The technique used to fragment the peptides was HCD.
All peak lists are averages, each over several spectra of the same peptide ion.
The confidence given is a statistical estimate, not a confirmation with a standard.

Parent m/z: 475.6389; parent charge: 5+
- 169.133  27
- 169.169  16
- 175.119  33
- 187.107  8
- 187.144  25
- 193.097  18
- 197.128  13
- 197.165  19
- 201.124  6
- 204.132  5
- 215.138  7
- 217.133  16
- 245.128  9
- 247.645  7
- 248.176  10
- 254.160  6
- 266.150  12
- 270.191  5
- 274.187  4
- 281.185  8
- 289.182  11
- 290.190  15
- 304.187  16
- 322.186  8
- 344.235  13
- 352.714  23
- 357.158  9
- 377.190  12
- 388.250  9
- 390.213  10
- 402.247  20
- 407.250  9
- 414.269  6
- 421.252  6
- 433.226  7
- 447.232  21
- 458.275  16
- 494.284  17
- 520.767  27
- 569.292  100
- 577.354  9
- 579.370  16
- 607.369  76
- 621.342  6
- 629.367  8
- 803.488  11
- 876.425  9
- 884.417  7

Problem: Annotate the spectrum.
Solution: 175.119 [y1 +R] | 322.186 [y2 +F] | 421.252 [y3 +V] | 577.354 [y4 +R] | 289.182 [y4^2+] | 390.213 [y6^2+ +SD] | 447.232 [y7^2+ +N] | 520.767 [y8^2+ +F] | 569.292 [y9^2+ +P] | 270.191 [b2 +RL] | 407.250 [b3 +H] | 494.284 [b4 +S] | 247.645 [b4^2+] | 607.369 [b5 +I] | 304.187 [b5^2+] | 352.714 [b6^2+ +P] | 803.488 [b7 +V] | 402.247 [b7^2+] | 876.425 [y7-17] | 579.370 [a5] | 169.133 [int. PV-28] | 197.128 [int. PV] | 201.124 [int. SI] | 217.133 [int. PF-28] | 245.128 [int. PF] | 357.158 [int. PVC[+57.0215]]

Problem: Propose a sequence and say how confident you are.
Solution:
#1 RLHSIPVC[+57.0215]NC[+57.0215]PFNSDRVFR	0.99

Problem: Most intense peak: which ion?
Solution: The ion y9^2+ gives the peak at m/z 569.292; it corresponds to the last 9 residues (PFNSDRVFR), charge 2+.